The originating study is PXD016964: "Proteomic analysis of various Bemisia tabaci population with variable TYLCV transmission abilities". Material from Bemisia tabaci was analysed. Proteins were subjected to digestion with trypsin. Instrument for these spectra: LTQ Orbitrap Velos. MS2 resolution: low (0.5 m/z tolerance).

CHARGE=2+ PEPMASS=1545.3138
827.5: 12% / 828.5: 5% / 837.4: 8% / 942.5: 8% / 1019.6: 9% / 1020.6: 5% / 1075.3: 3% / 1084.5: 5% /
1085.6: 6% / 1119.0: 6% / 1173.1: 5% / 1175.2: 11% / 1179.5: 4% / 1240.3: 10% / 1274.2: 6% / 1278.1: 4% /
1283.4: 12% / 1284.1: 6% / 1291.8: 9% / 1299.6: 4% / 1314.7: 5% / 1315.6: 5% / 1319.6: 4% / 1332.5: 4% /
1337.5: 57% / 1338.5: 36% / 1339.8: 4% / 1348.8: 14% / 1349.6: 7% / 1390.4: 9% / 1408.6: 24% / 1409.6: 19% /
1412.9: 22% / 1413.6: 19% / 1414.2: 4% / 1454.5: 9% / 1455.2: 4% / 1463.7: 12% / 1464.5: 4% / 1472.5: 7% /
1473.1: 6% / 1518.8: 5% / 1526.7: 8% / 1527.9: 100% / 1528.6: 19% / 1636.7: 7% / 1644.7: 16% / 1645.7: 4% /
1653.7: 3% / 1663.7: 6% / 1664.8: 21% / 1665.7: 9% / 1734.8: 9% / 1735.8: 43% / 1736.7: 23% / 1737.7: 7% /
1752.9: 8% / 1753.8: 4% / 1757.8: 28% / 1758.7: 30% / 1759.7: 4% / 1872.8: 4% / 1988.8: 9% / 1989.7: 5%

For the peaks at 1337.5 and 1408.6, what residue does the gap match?
The gap equals 71.1 and corresponds to alanine (A), which has a residue mass of 71.0.

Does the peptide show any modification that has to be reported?
No modification to report.

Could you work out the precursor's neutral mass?
Multiplying (m/z − 1.00728) by 2 gives a neutral mass of 3088.613 Da.

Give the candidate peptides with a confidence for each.
QSPLVSELSLYDIVHAPGVAADLSHIETK
Confidence in the match: 99%

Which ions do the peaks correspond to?
y7 at 827.5 | y7 M+1 at 828.5 | b8-17 at 837.4 | y10 at 1084.5 | y22^2 at 1175.2 | y24^2 at 1283.4 | y13-18 at 1319.6 | b12 at 1332.5 | y13 at 1337.5 | y13 M+1 at 1338.5 | y14 at 1408.6 | y14 M+1 at 1409.6 | b14-18 at 1526.7 | y15-17 at 1528.6 | y16 at 1644.7 | y16 M+1 at 1645.7 | a15 at 1653.7 | b15-18 at 1663.7 | b15-17 at 1664.8 | b15-17 M+1 at 1665.7 | b16-18 at 1734.8 | b16-17 at 1735.8 | b16-17 M+1 at 1736.7 | b16 at 1752.9 | b16 M+1 at 1753.8 | y17 at 1757.8 | y17 M+1 at 1758.7 | y18 at 1872.8 | b19-17 at 1988.8 | b19-17 M+1 at 1989.7

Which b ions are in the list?
b12 and b16.

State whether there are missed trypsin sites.
No.